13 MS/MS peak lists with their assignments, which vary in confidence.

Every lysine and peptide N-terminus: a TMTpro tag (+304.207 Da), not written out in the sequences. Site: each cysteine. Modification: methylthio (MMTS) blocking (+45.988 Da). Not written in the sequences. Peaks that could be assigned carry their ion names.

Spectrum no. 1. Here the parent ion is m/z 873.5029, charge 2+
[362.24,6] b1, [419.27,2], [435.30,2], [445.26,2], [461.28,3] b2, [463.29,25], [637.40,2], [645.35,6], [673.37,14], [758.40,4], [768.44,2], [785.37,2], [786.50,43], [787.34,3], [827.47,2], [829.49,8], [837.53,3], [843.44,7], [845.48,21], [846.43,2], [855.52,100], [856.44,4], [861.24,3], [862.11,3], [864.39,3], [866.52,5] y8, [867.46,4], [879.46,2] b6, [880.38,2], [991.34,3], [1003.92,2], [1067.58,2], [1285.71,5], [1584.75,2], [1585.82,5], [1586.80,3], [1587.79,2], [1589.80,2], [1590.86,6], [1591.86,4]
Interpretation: GVSMSLPSSPLLPR via the M+1 peak
Est. probability: 0.35
Runners-up: -

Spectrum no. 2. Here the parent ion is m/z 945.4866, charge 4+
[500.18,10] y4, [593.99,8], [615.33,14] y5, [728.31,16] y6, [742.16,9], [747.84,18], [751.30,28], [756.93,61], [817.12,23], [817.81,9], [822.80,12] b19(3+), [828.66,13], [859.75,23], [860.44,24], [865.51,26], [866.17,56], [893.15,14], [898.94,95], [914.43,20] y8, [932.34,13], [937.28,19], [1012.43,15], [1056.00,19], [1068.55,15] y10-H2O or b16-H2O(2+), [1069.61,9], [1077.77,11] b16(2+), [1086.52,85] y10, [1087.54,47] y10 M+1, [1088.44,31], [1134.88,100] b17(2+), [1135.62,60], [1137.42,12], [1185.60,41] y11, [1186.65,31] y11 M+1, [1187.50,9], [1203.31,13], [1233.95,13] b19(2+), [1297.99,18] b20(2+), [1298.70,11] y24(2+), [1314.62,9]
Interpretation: IEIHEQEAILHNFSSTNPTQVN(deam)GSVIDEPVR
Est. probability: 0.40
Runners-up: -

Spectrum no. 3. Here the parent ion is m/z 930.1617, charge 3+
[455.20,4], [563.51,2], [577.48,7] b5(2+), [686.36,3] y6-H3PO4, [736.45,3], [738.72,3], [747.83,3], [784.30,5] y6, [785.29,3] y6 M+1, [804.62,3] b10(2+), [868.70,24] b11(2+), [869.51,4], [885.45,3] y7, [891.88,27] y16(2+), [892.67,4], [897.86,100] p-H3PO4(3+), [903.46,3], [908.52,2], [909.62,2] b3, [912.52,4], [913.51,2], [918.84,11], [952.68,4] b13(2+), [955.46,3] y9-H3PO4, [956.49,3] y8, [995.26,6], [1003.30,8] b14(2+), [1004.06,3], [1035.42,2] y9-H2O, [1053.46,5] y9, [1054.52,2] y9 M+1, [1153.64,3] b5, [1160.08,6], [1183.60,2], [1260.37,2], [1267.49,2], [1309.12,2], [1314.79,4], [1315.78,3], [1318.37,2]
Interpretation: TAKPFPGSVNQPATPFS(ph)PTR
Est. probability: 0.85
Runners-up: TAKPFPGSVNQPATPFSPT(ph)R [0.05]
Calculated mass: 2787.4606 Da
Bonds covered: 8 of 19
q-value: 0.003
Protein: Synaptopodin-2 (SYNPO2, Q9UMS6)
Organism: Homo sapiens

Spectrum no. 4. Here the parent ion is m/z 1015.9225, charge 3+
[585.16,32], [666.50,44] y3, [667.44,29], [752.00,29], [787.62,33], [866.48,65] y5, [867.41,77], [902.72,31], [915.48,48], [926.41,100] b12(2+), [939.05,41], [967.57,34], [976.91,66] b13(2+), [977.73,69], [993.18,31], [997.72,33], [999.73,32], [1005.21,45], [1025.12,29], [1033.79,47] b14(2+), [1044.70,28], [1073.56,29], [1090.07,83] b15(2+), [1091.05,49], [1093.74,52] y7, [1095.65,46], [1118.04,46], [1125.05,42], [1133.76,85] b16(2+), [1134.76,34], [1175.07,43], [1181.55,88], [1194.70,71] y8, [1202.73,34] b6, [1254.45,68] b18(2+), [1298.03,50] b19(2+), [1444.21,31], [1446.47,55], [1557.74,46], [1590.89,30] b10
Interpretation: GKPPDVSTEAFLTNLSIQSK via the M+1 peak
Est. probability: 0.99
Runners-up: -
Calculated mass: 3043.7375 Da
Bonds covered: 10 of 19
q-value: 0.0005
Protein: PHD finger protein 3 (PHF3, Q92576)
Organism: Homo sapiens

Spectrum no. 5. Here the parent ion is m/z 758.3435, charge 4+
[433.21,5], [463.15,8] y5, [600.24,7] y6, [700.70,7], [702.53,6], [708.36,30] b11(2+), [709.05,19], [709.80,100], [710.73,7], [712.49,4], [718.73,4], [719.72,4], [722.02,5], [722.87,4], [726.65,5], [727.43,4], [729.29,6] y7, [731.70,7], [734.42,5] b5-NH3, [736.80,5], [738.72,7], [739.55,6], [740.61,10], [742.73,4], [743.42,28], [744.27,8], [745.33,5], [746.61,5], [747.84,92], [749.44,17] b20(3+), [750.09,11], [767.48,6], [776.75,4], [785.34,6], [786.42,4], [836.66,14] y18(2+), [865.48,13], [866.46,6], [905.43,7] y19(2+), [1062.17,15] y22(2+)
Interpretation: SGQSSRGEQHGSSSGSSSSYGQ(deam)HGSGSR
Est. probability: 0.50
Runners-up: SGQSSRGEQHGSSSGSSSSYGQHGSGSR via the M+1 peak [0.05]; SGQ(deam)SSRGEQHGSSSGSSSSYGQHGSGSR [0.05]

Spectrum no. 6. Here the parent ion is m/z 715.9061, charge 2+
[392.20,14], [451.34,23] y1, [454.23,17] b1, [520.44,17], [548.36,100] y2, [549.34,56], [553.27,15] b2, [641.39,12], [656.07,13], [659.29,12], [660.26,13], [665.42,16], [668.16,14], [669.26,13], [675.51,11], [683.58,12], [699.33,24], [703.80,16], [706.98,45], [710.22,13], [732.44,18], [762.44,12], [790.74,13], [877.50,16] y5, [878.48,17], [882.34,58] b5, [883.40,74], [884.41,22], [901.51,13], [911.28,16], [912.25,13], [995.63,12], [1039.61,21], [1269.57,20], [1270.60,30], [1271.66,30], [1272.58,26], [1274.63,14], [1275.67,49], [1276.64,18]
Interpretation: CVSLEPK via the M+1 peak
Est. probability: 0.98
Runners-up: -
Calculated mass: 1428.7966 Da
Bonds covered: 4 of 6
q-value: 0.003
Protein: Protein unc-45 homolog A (UNC45A, Q9H3U1)
Organism: Homo sapiens

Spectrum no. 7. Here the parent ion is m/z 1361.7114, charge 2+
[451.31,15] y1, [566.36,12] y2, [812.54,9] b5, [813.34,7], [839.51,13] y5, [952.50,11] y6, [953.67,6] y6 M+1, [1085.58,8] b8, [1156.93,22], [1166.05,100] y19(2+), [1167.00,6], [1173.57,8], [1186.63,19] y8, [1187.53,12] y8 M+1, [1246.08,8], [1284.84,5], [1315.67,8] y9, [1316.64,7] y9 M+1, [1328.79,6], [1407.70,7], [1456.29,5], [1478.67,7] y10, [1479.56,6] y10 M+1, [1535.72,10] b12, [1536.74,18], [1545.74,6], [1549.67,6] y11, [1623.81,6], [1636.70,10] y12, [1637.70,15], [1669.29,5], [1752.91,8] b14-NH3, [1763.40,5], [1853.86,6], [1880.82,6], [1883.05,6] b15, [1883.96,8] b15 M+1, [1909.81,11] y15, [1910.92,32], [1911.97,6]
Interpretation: SPPLIGSESAYESFLSADDK via the M+1 peak
Est. probability: 0.99
Runners-up: -
Calculated mass: 2720.4042 Da
Bonds covered: 11 of 19
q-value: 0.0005
Protein: Microtubule-associated protein 1B (MAP1B, P46821)
Organism: Homo sapiens

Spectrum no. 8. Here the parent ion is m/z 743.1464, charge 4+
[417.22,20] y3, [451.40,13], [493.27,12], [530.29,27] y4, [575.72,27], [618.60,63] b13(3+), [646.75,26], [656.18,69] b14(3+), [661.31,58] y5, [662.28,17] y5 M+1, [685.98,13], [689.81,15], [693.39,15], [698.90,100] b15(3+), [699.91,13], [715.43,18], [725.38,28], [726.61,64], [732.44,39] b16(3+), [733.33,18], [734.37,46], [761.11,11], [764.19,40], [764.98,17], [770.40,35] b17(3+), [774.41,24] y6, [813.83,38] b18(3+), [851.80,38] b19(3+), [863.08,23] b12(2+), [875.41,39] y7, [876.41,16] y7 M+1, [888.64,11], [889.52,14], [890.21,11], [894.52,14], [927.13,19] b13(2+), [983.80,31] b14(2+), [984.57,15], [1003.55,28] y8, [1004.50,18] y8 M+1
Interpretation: GNLEEENRHLLDQIQTLMLQNR via the M+1 peak
Est. probability: 0.90
Runners-up: -
Calculated mass: 2967.5521 Da
Bonds covered: 8 of 21
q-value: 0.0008
Protein: Girdin (CCDC88A, Q3V6T2)
Organism: Homo sapiens

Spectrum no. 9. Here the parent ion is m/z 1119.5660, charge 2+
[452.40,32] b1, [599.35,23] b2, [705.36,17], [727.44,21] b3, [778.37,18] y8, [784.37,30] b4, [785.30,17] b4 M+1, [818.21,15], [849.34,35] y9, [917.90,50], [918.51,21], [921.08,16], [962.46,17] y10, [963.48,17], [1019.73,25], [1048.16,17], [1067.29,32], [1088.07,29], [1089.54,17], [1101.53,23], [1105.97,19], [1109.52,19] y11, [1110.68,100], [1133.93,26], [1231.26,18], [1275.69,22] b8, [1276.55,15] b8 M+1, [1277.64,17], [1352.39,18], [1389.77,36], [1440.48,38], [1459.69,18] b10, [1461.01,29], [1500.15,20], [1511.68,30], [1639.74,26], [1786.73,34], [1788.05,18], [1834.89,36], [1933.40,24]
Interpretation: FFQGSQEFLASASASAER via the M+1 peak
Est. probability: 0.65
Runners-up: FFQGSQ(deam)EFLASASASAER [0.25]
Protein: Zinc finger CCCH-type antiviral protein 1 (ZC3HAV1, Q7Z2W4)
Organism: Homo sapiens

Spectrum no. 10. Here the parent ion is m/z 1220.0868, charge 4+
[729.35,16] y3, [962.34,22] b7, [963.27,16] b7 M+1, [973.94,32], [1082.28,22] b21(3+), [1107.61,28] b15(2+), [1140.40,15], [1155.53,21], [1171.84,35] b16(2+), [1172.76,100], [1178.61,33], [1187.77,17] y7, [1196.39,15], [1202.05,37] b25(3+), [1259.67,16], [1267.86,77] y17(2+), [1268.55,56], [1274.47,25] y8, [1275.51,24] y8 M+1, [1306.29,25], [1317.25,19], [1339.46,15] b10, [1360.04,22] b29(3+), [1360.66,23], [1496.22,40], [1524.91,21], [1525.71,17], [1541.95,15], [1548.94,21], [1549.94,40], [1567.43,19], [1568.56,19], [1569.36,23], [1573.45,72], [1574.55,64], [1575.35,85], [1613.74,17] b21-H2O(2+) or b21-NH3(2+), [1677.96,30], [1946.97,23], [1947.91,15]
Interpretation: SPSEAADEVCALEEKEPQKNESSNASEEEACEK via the M+1 peak
Est. probability: 0.40
Runners-up: SPSEAADEVCALEEKEPQKN(deam)ESSNASEEEACEK [0.25]; SPSEAADEVCALEEKEPQKNESSN(deam)ASEEEACEK [0.15]; SPSEAADEVCALEEKEPQ(deam)KNESSNASEEEACEK [0.05]
Protein: Ran-binding protein 3 (RANBP3, Q9H6Z4)
Organism: Homo sapiens

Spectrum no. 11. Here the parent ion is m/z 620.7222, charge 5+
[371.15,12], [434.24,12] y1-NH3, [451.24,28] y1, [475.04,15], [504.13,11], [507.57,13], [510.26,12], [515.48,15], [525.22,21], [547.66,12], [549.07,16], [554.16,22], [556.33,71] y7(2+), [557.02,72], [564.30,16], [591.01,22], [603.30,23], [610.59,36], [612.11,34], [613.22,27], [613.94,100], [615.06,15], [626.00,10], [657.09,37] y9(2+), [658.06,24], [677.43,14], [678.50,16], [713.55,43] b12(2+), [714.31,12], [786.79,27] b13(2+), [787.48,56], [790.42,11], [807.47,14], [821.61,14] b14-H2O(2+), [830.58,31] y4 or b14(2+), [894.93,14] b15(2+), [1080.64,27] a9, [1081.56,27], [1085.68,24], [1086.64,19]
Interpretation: GPAVEGGHVN(deam)MAFSQSNPPSELHK
Est. probability: 0.65
Runners-up: GPAVEGGHVNMAFSQSN(deam)PPSELHK [0.05]

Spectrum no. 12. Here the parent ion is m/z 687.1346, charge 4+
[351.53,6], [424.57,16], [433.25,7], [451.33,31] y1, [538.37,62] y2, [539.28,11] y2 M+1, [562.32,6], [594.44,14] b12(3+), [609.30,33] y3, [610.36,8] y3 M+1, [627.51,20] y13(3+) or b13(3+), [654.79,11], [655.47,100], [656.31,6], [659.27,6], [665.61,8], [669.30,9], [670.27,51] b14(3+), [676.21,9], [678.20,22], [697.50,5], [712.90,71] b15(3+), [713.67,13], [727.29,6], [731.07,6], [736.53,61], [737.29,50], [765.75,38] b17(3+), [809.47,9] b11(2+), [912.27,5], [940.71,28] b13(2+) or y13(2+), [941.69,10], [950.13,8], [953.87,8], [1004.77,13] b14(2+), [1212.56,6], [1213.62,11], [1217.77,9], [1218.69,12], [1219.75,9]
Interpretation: RIPPPFQHNPEYVQQASK via the M+1 peak
Est. probability: 0.99
Runners-up: -
Calculated mass: 2743.5055 Da
Bonds covered: 6 of 17
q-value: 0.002
Protein: Leucine-rich repeat-containing protein 7 (LRRC7, Q96NW7)
Organism: Homo sapiens

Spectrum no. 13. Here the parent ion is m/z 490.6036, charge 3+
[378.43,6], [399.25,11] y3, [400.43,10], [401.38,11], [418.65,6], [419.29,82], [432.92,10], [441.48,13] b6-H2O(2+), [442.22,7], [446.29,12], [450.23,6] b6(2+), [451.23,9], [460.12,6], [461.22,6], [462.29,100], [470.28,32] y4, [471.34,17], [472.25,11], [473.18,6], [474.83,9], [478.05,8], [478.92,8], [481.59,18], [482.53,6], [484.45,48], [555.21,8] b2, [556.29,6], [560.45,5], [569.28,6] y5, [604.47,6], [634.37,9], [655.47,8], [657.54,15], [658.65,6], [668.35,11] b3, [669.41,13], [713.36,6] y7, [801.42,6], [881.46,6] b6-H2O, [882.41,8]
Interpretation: YSLSGSVAHSR via the M+2 peak
Est. probability: 0.99
Runners-up: -
Calculated mass: 1466.7802 Da
Bonds covered: 6 of 10
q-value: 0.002
Protein: SURP and G-patch domain-containing protein 2 (SUGP2, Q8IX01)
Organism: Homo sapiens

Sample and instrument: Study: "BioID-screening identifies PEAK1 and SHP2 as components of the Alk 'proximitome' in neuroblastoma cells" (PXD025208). The sample derives from Homo sapiens. Recorded for this sample: strain: neuroblastoma cell line expressing inducible ALK-BirA*; material: cells; extract: streptavidin pull-down of biotinylated proteins. Digestion was done with trypsin. Which instrument and fragmentation? Orbitrap Fusion Lumos and CID. Fragment masses are of low resolution, good to about 0.5 m/z.